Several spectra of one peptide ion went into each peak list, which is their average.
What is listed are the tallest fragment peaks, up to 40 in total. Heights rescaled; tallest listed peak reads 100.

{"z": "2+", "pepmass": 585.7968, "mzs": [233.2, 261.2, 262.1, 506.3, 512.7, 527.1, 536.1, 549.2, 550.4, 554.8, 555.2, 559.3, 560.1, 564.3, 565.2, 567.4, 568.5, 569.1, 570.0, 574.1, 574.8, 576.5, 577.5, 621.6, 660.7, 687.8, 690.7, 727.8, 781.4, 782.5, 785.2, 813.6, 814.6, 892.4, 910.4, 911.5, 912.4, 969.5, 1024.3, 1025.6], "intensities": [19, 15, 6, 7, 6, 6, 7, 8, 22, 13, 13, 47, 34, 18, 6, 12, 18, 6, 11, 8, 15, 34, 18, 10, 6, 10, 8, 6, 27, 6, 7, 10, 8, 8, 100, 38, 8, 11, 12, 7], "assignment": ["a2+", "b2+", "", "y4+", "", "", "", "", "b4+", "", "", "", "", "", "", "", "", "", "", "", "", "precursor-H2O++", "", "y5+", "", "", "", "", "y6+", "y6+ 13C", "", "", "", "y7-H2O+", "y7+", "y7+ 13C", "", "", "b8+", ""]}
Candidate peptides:
* FLEC[Carbamidomethyl]DFLVK	very strong, 99%
Monoisotopic mass: 1169.5791 Da
Explained intensity: 47%

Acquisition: The material is from Schizosaccharomyces pombe. The fragments were produced by CID. Fragments were measured at unit resolution, so match them within 0.5 m/z.